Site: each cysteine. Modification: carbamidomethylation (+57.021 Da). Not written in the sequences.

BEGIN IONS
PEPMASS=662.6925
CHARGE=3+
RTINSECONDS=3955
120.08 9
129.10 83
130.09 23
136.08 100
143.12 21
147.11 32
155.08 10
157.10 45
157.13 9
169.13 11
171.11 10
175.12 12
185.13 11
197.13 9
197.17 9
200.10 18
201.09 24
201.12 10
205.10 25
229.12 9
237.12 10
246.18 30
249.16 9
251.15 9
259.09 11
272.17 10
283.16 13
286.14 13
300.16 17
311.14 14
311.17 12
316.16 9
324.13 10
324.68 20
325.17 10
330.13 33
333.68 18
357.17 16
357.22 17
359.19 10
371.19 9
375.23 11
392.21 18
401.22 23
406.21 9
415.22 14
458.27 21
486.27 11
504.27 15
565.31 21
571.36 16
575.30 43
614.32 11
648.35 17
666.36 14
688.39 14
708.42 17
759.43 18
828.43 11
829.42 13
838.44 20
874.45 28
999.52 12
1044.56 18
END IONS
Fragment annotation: 129.10 y1-H2O | 130.09 y1-NH3 | 136.08 immonium Y | 143.12 int. LG-CO | 147.11 y1 | 157.13 int. AI-CO | 171.11 int. LG | 185.13 int. AI | 201.09 int. AE | 201.12 int. ID-CO | 229.12 int. ID | 246.18 y2 | 259.09 int. EE | 283.16 b5²⁺ | 286.14 int. GID | 300.16 int. IEG | 324.13 int. EGH | 324.68 b6-H2O²⁺ | 330.13 int. AEE | 333.68 b6²⁺ | 357.22 y3-H2O | 371.19 int. DAIA | 375.23 y3 | 406.21 b7-H2O²⁺ | 415.22 b7²⁺ | 504.27 y4 | 565.31 b5 | 575.30 y5 | 614.32 b11²⁺ | 648.35 b6-H2O | 666.36 b6 | 688.39 y6 | 759.43 y7 | 829.42 b7 | 874.45 y8 | 999.52 b9 | 1044.56 y10
Putative peptide: KIEGHTYLGIDAIAEEVK
Certainty: confident
Not ruled out: none found
Modified residues: none
Formula: C89H144N22O29
Calculated monoisotopic mass: 1985.0470 Da
Intensity explained: 67%
Protein: Pyruvate, phosphate dikinase (TDE_0844, Q73PF5)
Position in protein: 715-732
Organism: Treponema denticola
Measured neutral mass: 1985.056 Da
Stretches of unproven order: K1-H5

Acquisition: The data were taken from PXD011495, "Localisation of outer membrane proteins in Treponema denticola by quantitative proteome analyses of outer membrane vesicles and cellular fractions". Species sampled: Treponema denticola ATCC 35405. Sample conditions: strain: ATCC 35405. Proteins were proteolysed with trypsin. Acquisition details: instrument Q Exactive, fragmentation HCD.